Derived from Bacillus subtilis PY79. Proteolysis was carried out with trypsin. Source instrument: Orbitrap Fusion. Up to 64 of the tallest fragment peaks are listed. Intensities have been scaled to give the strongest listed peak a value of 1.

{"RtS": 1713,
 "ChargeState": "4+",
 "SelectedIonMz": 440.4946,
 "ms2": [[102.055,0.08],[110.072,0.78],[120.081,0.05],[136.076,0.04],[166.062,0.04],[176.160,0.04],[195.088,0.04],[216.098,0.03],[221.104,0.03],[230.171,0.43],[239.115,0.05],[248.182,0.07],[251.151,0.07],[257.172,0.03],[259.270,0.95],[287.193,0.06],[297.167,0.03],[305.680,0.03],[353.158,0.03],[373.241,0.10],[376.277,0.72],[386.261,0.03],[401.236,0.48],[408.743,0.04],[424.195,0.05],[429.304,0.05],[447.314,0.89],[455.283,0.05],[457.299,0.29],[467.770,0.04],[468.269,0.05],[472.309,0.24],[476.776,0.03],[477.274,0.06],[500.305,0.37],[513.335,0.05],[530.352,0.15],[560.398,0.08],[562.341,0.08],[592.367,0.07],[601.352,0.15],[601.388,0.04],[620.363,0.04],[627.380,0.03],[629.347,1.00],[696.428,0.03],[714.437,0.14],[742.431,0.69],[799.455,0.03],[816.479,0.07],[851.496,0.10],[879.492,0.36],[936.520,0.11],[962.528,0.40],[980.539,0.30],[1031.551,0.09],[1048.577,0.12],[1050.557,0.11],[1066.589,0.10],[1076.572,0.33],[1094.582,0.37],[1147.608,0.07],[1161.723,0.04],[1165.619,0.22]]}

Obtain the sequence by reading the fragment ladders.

Given a precursor m/z of 440.4946 and a charge of 4+, the neutral mass equals 1757.949 Da.

The b-ion series, read from the N-terminus, with a start of 1.007 (one proton):
b1 287.193: +286.186 = G with the terminal +229.16
b2 401.236: +114.043 = N
b3 500.305: +99.069 = V
b4 629.347: +129.042 = E
b5 742.431: +113.084 = L/I
b6 879.492: +137.061 = H
b7 980.539: +101.047 = T
b8 1094.582: +114.043 = N
b9 1165.619: +71.037 = A
Subtracting water and the last b ion from MH+: 575.33 = a gap of unknown composition

So far the sequence reads (+229.16)-GNVELHTNA[575.33], with masses in place of the unread parts. Read L as L or I.

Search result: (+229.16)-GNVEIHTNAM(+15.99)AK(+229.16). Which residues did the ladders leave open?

M(+15.99)AK(+229.16) accounts for the 575.33 gap (calc. 575.330).
Whole peptide: calculated 1757.950 Da, measured 1757.949.

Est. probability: 99%
Peak identities:
b4: 629.35
y2: 447.31
imm H: 110.07
y1: 376.28
b5: 742.43
b2: 401.24
tag ion: 230.17
b7-H2O: 962.53
b3: 500.31
b8: 1094.58
b6: 879.49
b8-H2O: 1076.57
b7: 980.54
a3: 472.31
b9: 1165.62
y3-CH4SO: 530.35
a4: 601.35
a5: 714.44
a2: 373.24
a8: 1066.59
a6: 851.50
imm E: 102.06
y6-CH4SO: 816.48
IH internal: 251.15
b9-H2O: 1147.61
b1: 287.19
HT internal: 239.12
y2-H2O: 429.30
HTNA internal: 424.20
y4-CH4SO: 601.39
HT-H2O internal: 221.10
HTN internal: 353.16
TN internal: 216.10